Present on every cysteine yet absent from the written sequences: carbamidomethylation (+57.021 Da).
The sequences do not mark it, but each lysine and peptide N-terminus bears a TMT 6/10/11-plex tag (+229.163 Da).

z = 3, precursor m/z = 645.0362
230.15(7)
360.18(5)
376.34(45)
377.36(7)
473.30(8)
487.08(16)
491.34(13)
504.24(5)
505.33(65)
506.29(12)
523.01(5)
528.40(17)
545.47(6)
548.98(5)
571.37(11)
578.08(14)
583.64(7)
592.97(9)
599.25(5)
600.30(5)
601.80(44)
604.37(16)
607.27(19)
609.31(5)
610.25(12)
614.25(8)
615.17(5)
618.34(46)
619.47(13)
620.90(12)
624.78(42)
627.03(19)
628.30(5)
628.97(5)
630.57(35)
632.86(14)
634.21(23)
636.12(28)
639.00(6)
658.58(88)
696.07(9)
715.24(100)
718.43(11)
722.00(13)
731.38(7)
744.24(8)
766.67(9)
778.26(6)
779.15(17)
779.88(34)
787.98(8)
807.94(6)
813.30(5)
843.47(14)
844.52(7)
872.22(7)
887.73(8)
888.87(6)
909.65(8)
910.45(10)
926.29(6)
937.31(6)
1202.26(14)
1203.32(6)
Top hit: NLAN[Deamidated]TVTEEILEK
Reliability: favoured
Could also be: N[Deamidated]LANTVTEEILEK (outside chance)
The doubt is over which residue is modified.
Organism: Homo sapiens | Precursor neutral mass: 1932.087 Da
Peak assignments for the leading candidate: b11++ = 715.24, b10++ = 658.58, y2 = 505.33, y3 = 618.34, y1 = 376.34, b9++ = 601.80, b12++ = 779.88, b3 = 528.40, b6 = 843.47, y3 M+1 = 619.47, y2 M+1 = 506.29, b9-H2O++ = 592.97, b5 = 744.24, b6 M+1 = 844.52, y4 = 731.38, y1 M+1 = 377.36

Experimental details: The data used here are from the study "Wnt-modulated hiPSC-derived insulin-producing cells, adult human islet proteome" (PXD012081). Organism(s): Homo sapiens. Conditions of this sample: run type: fraction series; material: hiPSC-derived pancreatic endocrine cells and adult pancreatic islets (mixed in TMT pool); extract: basic pH reversed-phase peptide fraction. The proteins had been digested by trypsin. Precursors were fragmented using CID; instrument: Orbitrap Fusion. The fragment scans are low resolution (about ±0.5 m/z).